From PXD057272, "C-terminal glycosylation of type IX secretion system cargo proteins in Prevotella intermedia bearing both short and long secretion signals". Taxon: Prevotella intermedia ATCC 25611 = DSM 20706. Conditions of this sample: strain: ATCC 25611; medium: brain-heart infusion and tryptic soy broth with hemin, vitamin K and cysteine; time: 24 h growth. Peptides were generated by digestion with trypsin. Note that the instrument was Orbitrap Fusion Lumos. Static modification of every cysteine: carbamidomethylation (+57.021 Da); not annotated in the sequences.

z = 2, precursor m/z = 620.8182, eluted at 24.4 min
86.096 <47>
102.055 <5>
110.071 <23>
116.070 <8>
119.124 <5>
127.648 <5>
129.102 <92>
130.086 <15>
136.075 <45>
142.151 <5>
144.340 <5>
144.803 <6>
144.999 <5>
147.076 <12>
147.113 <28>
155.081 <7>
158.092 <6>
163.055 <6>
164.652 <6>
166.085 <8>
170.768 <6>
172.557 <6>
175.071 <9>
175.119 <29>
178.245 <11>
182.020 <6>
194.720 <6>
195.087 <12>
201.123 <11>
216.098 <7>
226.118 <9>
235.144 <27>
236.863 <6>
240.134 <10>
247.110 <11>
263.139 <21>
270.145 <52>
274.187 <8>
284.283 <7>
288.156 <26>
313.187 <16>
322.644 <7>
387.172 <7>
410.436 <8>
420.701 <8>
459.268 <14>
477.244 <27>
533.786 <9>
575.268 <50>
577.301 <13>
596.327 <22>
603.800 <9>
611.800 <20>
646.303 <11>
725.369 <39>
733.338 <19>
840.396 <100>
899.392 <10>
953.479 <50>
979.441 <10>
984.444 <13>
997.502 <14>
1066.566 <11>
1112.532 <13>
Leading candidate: SSIIDEHNAVR
Confidence: very strong, 99%
Modified residues: none
Molecular formula: C51H85N17O19
Calculated monoisotopic mass: 1239.6208 Da
Matched intensity: 47%
Bonds covered: 9 of 10
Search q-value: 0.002
Protein: Aminomethyltransferase (gcvT, A0A246ET92)
Location: 32-42
Taxon: Prevotella intermedia
Specificity: one end was not made by the enzyme
Residues whose order the peaks leave open: N8-A9
Explained peaks: 86.096: immonium L/I | 102.055: immonium E | 110.071: immonium H | 147.076: a2 | 158.092: y1-NH3 | 175.071: b2 | 175.119: y1 | 201.123: int(SI) | 270.145: b3-H2O | 274.187: y2 | 288.156: b3 | 420.701: y7(2+) | 459.268: y4 | 477.244: y8(2+) | 533.786: y9(2+) | 577.301: y10(2+) | 596.327: y5 | 725.369: y6 | 840.396: y7 | 953.479: y8 | 1066.566: y9